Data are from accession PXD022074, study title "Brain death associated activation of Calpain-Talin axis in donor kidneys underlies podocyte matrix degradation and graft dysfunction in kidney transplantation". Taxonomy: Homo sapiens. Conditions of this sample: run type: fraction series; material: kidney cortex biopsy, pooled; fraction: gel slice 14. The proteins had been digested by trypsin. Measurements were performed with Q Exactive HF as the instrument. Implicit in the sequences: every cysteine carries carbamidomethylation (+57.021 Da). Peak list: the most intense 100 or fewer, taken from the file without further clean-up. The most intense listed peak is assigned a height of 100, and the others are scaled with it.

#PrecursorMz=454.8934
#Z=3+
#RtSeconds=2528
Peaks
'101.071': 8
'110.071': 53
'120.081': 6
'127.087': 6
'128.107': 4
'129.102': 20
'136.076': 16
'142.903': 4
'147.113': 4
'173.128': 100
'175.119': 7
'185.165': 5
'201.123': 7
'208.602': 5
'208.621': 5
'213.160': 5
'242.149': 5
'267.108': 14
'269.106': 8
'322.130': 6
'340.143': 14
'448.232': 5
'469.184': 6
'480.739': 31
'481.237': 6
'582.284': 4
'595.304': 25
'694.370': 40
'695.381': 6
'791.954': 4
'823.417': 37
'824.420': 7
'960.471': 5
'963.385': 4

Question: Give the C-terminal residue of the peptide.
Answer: Arginine, symbol R.

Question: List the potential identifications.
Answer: TVAMHEVFLCR
Estimated confidence: 99%
Lower-ranked matches: -

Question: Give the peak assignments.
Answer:
mz,ion
110.071,imm. H
120.081,imm. F
173.128,a2
175.119,y1
201.123,b2
267.108,internal HE
269.106,internal MH
340.143,internal AMH
448.232,y3
469.184,internal AMHE
480.739,y7^2
481.237,y7^2 isotope
595.304,y4
694.370,y5
823.417,y6
824.420,y6 isotope
960.471,y7